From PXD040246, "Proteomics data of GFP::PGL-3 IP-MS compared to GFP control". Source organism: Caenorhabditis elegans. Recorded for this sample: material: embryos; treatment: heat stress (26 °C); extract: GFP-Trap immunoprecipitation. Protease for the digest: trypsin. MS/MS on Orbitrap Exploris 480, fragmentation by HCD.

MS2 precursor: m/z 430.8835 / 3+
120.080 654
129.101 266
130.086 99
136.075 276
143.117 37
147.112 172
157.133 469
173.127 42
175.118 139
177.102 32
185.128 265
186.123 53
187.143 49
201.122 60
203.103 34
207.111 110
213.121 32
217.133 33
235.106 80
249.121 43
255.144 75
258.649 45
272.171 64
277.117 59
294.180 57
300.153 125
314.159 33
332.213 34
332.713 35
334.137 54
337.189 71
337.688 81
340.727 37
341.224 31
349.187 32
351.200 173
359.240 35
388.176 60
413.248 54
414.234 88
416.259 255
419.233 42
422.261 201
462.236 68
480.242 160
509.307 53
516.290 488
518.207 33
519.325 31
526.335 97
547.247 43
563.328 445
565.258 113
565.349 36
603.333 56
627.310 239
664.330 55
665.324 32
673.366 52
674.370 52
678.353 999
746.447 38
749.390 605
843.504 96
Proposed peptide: GKYSEVFEGFK (99%)
PTMs: none
Elemental formula: C61H87N13O18
Calculated mass: 1289.6292 Da
Precursor mass error: -0.4 ppm
Share of listed intensity explained: 30%
Bonds covered: 8 of 10
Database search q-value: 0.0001
Protein: Casein kinase II subunit alpha (kin-3, P18334)
Protein's organism: Caenorhabditis elegans
Residues whose order the peaks leave open: G1-K2, S4-E5
Labelled peaks:
F immonium 120.080
y1-H2O 129.101
y1-NH3 130.086
Y immonium 136.075
y1 147.112
b2 186.123
y2 294.180
y5^2 314.159
int. FEG 334.137
b3 349.187
y3 351.200
y4-H2O 462.236
y4 480.242
b5-H2O 547.247
b5 565.258
y5 627.310
b6 664.330